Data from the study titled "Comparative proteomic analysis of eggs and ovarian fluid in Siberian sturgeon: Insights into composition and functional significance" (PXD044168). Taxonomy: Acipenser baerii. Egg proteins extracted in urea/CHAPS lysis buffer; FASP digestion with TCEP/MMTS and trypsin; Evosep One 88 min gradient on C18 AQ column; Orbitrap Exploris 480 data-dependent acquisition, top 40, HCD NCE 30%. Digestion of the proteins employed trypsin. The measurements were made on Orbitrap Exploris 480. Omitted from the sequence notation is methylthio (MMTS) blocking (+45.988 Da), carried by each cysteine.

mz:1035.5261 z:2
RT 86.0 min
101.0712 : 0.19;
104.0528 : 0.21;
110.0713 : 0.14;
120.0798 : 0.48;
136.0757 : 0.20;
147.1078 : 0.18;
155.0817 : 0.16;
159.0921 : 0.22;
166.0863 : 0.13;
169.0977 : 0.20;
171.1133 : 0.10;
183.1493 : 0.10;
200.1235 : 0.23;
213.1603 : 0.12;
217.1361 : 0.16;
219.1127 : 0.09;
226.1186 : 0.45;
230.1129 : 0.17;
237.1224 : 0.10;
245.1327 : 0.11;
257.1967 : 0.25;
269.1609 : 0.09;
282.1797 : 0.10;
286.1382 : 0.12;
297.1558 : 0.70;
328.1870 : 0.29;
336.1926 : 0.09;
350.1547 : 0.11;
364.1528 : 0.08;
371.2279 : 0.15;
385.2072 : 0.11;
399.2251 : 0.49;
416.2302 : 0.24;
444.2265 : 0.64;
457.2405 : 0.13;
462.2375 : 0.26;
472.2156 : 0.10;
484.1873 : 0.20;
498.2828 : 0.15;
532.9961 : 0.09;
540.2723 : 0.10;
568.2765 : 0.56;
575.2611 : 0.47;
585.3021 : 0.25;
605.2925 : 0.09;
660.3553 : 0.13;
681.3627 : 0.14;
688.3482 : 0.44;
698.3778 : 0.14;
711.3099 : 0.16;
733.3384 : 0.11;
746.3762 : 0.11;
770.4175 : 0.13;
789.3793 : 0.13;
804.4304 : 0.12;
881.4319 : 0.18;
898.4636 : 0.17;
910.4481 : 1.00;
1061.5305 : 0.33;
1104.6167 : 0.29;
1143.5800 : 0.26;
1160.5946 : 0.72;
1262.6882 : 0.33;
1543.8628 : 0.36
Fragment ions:
| m/z | ion |
|---|---|
| 166.0863 | y(1) +F |
| 336.1926 | y(3) +LG |
| 910.4481 | y(9) |
| 230.1129 | b(2) +QT |
| 472.2156 | b(4) +QN |
| 585.3021 | b(5) +I |
| 698.3778 | b(6) +L |
| 898.4636 | b(8) +AE |
| 1061.5305 | b(9) +Y |
| 1160.5946 | b(10) +V |
| 568.2765 | b(5)-NH3 |
| 681.3627 | b(6)-NH3 |
| 881.4319 | b(8)-NH3 |
| 1143.5800 | b(10)-NH3 |
| 101.0712 | a(1) |
| 226.1186 | internal PGA |
| 297.1558 | internal PGAA |
| 350.1547 | internal AFM |
| 364.1528 | internal AEY |
| 444.2265 | internal PGAAF |
| 457.2405 | internal TQNI |
| 575.2611 | internal PGAAFM |
| 104.0528 | Imm-M |
| 120.0798 | Imm-F |
| 136.0757 | Imm-Y |
Assignment: QTQNILAEYVPGAAFMLGF (prob. 0.99)
Modifications: none; Calculated mass: 2069.0292 Da; Intensity explained: 53%; Bonds covered: 9 of 18; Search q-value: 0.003; Precursor neutral mass: 2069.038 Da; Specificity: one end was not made by the enzyme